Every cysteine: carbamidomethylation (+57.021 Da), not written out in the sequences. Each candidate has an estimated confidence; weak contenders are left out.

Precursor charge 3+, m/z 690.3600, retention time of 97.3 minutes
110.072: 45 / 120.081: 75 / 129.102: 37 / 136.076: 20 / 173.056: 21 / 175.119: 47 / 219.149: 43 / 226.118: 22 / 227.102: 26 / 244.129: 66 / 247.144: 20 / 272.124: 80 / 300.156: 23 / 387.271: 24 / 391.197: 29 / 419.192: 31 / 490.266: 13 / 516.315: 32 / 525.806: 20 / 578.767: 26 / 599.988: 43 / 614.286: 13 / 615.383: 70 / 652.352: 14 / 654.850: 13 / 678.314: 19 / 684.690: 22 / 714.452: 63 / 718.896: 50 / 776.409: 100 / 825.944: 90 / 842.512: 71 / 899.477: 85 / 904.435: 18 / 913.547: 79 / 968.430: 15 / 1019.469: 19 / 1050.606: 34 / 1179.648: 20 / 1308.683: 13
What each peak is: -
Putative peptide: no reliable match
Observed mass: 2068.058 Da

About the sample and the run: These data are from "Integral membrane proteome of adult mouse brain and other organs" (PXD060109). Sample origin: Mus musculus. Sample conditions: genotype: wild type; material: kidney; extract: integral membrane fraction (carbonate-extracted); time: adult. The sample was digested using trypsin.